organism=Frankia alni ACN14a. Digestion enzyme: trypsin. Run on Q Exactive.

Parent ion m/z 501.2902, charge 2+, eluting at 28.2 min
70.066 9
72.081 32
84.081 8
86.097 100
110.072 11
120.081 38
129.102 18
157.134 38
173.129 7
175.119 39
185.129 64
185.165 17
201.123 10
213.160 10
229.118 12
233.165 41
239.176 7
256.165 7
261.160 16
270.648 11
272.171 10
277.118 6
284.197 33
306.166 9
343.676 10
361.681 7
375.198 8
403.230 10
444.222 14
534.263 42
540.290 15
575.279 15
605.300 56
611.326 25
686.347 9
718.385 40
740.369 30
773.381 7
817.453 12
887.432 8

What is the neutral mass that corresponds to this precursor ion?
Subtract 1.00728 from the m/z and multiply the result by 2: 1000.566 Da.

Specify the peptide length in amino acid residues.
Residue count: 11.

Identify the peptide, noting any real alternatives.
- ALVLAGGSGTR [99%]

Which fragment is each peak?
86.097 (immonium L/I) | 185.129 (b2) | 605.300 (y7) | 534.263 (y6) | 718.385 (y8) | 175.119 (y1) | 157.134 (a2) | 284.197 (b3) | 72.081 (immonium V) | 185.165 (internal-LV-28) | 817.453 (y9) | 213.160 (internal-LV)